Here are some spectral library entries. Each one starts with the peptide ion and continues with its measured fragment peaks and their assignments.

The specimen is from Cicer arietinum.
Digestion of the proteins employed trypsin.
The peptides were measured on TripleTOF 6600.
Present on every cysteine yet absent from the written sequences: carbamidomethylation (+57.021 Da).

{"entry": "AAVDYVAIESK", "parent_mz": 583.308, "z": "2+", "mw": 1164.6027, "peakList": [[115.087, 0.258, "a2"], [120.081, 0.161], [133.044, 0.097], [136.075, 0.387, "imm. Y"], [143.082, 0.419, "b2"], [197.126, 0.129], [215.103, 0.161, "VD internal"], [234.146, 0.161, "y2"], [235.145, 0.097], [263.135, 0.097], [345.174, 0.357, "y3-18"], [350.131, 0.097], [363.188, 0.323, "y3"], [372.140, 0.065], [378.166, 0.129, "VDY internal"], [413.244, 0.065], [422.181, 0.065], [449.203, 0.097, "AVDY internal"], [449.244, 0.097], [512.265, 0.065, "y9^2+"], [547.310, 0.484, "y5"], [562.286, 0.065], [596.241, 0.065], [597.236, 0.079], [619.306, 0.079, "b6"], [633.339, 0.065], [635.329, 0.129], [646.377, 0.677, "y6"], [663.331, 0.077], [664.201, 0.065], [720.315, 0.075], [737.444, 0.065], [759.298, 0.074], [762.291, 0.065], [809.437, 0.484, "y7"], [820.404, 0.032], [820.481, 0.032], [921.307, 0.065], [924.469, 1.000, "y8"], [995.436, 0.027], [1005.518, 0.065, "y9-18"], [1011.492, 0.027], [1023.523, 0.387, "y9"], [1024.558, 0.065], [1094.568, 0.065, "y10"], [1110.489, 0.027], [1113.439, 0.027], [1152.473, 0.027], [1177.525, 0.027], [1201.610, 0.027], [1255.364, 0.027], [1345.690, 0.027], [1518.690, 0.029]]}
Match confidence: 99%

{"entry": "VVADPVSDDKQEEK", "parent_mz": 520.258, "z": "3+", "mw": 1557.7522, "peakList": [[129.102, 0.021, "y1-18"], [130.086, 0.017, "y1-17"], [141.067, 0.016], [143.118, 0.011, "VA-28 internal"], [143.155, 0.010], [147.066, 0.011], [147.112, 0.034, "y1"], [159.076, 0.016, "AD-28 internal"], [169.133, 0.109, "PV-28 internal"], [171.111, 0.014, "VA internal"], [171.149, 0.658, "a2"], [187.071, 0.019, "AD internal"], [197.128, 0.060, "PV internal"], [199.144, 0.281, "b2"], [213.086, 0.014, "DP internal"], [258.145, 0.027, "y2-18"], [270.182, 0.027, "b3"], [276.155, 0.068, "y2"], [281.052, 0.019], [282.051, 0.026], [284.124, 0.053, "ADP internal"], [284.163, 0.015, "PVS internal"], [286.140, 0.025, "VAD internal"], [312.156, 0.014, "DPV internal"], [355.199, 0.025], [383.192, 0.034, "VADP internal"], [385.208, 0.023, "b4"], [387.187, 0.017, "y3-18"], [399.186, 0.029, "DPVS internal"], [405.197, 0.016, "y3"], [416.039, 0.017], [470.226, 0.010], [482.260, 0.013, "b5"], [514.216, 0.030, "PVSDD internal"], [515.243, 0.013, "y4-18"], [516.232, 0.014, "y4-17"], [533.253, 0.028, "y4"], [574.246, 0.013], [642.313, 0.015, "b12^2+"], [661.349, 0.048, "y5"], [681.819, 0.012], [703.290, 0.021], [776.378, 0.065, "y6"], [832.327, 0.023], [891.407, 0.069, "y7"], [899.415, 0.037], [960.423, 0.038, "y8-18"], [978.439, 0.348, "y8"], [1028.456, 0.034], [1059.489, 0.011, "y9-18"], [1077.500, 0.020], [1077.507, 0.072, "y9"], [1085.474, 0.038], [1156.549, 0.038, "y10-18"], [1174.561, 0.832, "y10"], [1184.551, 0.011], [1214.523, 0.021], [1271.578, 0.020, "y11-18"], [1289.588, 0.178, "y11"], [1342.609, 0.023, "y12-18"], [1360.623, 1.000, "y12"], [1459.692, 0.229, "y13"], [1558.759, 0.049, "precursor"]]}
Match confidence: 99%

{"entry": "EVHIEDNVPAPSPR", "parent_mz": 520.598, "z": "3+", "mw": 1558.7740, "peakList": [[136.075, 0.324], [141.101, 0.101], [147.068, 0.057], [147.109, 0.057], [169.093, 0.043], [181.063, 0.029], [187.108, 0.029], [228.631, 0.043, "y4^2+"], [229.121, 0.043, "b2"], [233.095, 0.057], [255.144, 0.057, "y2-17"], [261.092, 0.072], [278.111, 0.189], [281.049, 0.043], [282.057, 0.057], [312.678, 0.115, "y6^2+"], [366.174, 0.172, "b3"], [434.251, 0.043], [456.258, 0.287, "y4"], [461.247, 0.043, "b4-18"], [511.760, 0.043], [527.286, 0.086, "y5"], [563.299, 0.086], [590.302, 0.043, "b5-18"], [603.312, 0.043], [607.298, 0.047], [624.346, 1.000, "y6"], [650.329, 0.345], [694.325, 0.043], [708.317, 0.043], [723.338, 0.057, "b6"], [755.388, 0.043], [763.409, 0.302], [809.368, 0.043], [819.352, 0.064, "b7-18"], [828.463, 0.029], [835.406, 0.029], [837.373, 0.463, "b7"], [877.464, 0.129], [900.422, 0.029], [908.432, 0.072], [918.431, 0.043, "b8-18"], [927.327, 0.014], [927.408, 0.014], [936.440, 0.277, "b8"], [1087.510, 0.012, "b10-17"], [1158.635, 0.012], [1359.515, 0.013]]}
Match confidence: 99%

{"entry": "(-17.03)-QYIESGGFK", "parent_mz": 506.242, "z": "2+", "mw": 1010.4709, "peakList": [[102.053, 0.076], [120.082, 0.151, "imm. F"], [127.087, 0.076], [133.082, 0.094], [136.075, 0.208, "imm. Y"], [147.112, 0.189, "y1"], [199.179, 0.076], [233.165, 0.076], [243.135, 0.076, "IE internal"], [247.108, 0.246, "a2"], [310.219, 0.057], [313.111, 0.057], [360.190, 0.208, "a3"], [388.185, 0.132, "b3"], [408.222, 0.341, "y4"], [425.263, 0.057], [478.192, 0.068], [495.255, 0.651, "y5"], [533.279, 0.057], [559.318, 0.063], [606.285, 0.218, "y6-18"], [624.299, 1.000, "y6"], [634.326, 0.132], [698.404, 0.057], [719.362, 0.057], [737.380, 0.283, "y7"], [747.423, 0.209], [756.459, 0.038], [785.449, 0.076], [809.429, 0.054], [848.461, 0.057], [1098.464, 0.016], [1227.468, 0.016], [1444.196, 0.017]]}
Match confidence: 99%